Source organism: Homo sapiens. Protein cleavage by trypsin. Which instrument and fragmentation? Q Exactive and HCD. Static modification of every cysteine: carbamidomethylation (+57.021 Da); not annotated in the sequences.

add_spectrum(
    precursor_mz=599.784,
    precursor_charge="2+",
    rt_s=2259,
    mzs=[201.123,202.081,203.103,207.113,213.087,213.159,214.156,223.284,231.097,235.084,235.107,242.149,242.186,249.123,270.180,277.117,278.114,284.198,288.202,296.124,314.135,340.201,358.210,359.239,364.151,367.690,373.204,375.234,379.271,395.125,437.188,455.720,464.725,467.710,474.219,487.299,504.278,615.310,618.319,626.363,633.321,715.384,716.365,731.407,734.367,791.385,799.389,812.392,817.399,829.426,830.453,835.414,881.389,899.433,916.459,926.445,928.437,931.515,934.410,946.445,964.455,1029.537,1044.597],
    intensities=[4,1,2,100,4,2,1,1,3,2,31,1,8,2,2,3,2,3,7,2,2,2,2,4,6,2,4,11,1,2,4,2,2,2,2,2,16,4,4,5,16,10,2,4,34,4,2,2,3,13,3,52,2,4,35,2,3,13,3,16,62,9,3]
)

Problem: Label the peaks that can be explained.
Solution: y2 +LR (288.20), y3 +S (375.23), y4 +E (504.28), y5 +E (633.32), y6 +T (734.37), y6 2+ (367.69), y7 +T (835.41), y8 +E (964.46), b2 +SF (235.11), b3 +E (364.15), y3-NH3 (358.21), y5-H2O (615.31), y6-H2O (716.37), y7-H2O (817.40), y8-H2O (946.45), y8-NH3 2+ (474.22), a2 (207.11), int. SL (201.12), int. TT (203.10), int. ET-H2O (213.09), int. ET (231.10), int. FE-CO (249.12), int. FE (277.12)

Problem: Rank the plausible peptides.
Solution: SFETTEESLR [0.99]

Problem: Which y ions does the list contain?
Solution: y2, y3, y4, y5, y6, y7 and y8.

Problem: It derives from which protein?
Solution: Heterogeneous nuclear ribonucleoproteins A2/B1 (HNRNPA2B1, P22626), residues 29 to 38.

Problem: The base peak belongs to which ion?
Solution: The identity of the m/z 207.113 peak is a2: the first 2 residues (SF), charge 1+, minus CO.

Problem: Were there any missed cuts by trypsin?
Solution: Count: 0.